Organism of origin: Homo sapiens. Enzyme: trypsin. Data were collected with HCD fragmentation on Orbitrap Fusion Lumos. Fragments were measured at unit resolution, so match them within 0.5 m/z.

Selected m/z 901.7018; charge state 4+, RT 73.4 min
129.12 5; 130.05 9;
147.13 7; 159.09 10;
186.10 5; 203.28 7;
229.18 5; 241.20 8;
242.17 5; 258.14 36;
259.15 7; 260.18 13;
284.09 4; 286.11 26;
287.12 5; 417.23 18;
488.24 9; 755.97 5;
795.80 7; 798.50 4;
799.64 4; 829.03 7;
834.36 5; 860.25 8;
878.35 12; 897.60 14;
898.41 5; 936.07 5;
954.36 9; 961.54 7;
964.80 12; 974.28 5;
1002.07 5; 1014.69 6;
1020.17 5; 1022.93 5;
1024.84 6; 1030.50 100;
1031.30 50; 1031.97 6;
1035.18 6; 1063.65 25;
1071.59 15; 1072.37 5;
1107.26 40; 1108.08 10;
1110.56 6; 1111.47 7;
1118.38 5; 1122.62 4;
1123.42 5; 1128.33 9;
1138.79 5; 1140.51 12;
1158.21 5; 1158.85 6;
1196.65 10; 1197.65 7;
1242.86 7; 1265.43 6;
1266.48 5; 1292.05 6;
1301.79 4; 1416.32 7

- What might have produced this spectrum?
  WVMVPMMSLHHLTIPYFRDEELSCTVVELK, 0.99

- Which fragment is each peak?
  m/z 129.12: y1-18
m/z 130.05: y1-17
m/z 147.13: y1
m/z 159.09: W immonium
m/z 258.14: a2
m/z 260.18: y2
m/z 286.11: b2
m/z 417.23: b3
m/z 488.24: y4
m/z 834.36: y14^2
m/z 878.35: y8
m/z 954.36: y24^3
m/z 964.80: y16^2
m/z 1030.50: y26^3
m/z 1071.59: y18^2
m/z 1107.26: y28^3
m/z 1111.47: b18-18^2
m/z 1128.33: y19^2
m/z 1196.65: y20^2